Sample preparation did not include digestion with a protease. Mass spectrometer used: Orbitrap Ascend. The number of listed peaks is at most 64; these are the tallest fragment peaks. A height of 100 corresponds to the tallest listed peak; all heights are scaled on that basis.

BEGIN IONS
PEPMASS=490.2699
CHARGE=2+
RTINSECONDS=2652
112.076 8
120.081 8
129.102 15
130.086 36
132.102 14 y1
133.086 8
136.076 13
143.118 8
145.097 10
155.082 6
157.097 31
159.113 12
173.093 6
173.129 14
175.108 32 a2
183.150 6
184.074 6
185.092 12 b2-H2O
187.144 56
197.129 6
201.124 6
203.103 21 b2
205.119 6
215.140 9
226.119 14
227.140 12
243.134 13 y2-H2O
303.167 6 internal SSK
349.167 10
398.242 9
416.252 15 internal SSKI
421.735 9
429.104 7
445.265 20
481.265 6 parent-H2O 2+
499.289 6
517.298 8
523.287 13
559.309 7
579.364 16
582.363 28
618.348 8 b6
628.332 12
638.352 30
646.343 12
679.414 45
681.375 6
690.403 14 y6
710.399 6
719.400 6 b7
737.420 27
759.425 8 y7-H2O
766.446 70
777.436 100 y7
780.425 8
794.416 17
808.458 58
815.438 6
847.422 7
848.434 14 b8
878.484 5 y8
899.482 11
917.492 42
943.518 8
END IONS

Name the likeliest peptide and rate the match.
TTSSKITEL, 99%

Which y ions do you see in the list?
y1, y6, y7 and y8.